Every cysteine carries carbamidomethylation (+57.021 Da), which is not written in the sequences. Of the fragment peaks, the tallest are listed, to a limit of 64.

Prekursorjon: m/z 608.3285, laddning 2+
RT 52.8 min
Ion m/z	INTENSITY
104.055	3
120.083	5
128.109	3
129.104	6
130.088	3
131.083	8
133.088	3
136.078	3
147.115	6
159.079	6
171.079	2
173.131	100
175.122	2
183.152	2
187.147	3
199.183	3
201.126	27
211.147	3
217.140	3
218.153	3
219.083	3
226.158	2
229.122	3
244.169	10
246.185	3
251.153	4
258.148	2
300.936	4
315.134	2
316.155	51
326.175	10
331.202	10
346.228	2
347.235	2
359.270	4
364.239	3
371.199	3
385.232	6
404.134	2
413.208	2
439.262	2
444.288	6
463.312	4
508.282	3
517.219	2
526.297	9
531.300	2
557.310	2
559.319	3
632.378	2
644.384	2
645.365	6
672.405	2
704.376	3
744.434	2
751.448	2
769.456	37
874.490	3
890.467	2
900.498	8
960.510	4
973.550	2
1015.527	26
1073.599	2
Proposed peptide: SIDMPLDLSPK (confident)
Error: +17.1 ppm
Share of listed intensity explained: 74%
Backbone bonds with an ion: 9 of 10
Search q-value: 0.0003
Residues the ladder does not order: S1-I2
Matched peaks: 104.055 imm M, 129.104 y1-H2O+, 130.088 y1-NH3+, 147.115 y1+, 173.131 a2+, 183.152 internal PL-CO, 201.126 b2+, 211.147 internal PL, 226.158 y2-H2O+, 229.122 internal ID, 244.169 y2+, 316.155 b3+, 326.175 internal PLD, 331.202 y3+, 385.232 y7++, 413.208 internal DLSP, 439.262 internal PLDL, 444.288 y4+, 526.297 internal PLDLS, 559.319 y5+, 672.405 y6+, 751.448 y7-H2O+, 769.456 y7+, 900.498 y8+, 1015.527 y9+

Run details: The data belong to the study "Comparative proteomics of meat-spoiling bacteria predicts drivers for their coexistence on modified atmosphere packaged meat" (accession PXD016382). Sample details: material: bacterial cells; medium: meat simulation medium; time: exponential growth phase. Protein digestion was performed with trypsin. Instrument: Q Exactive HF-X; fragmentation: HCD.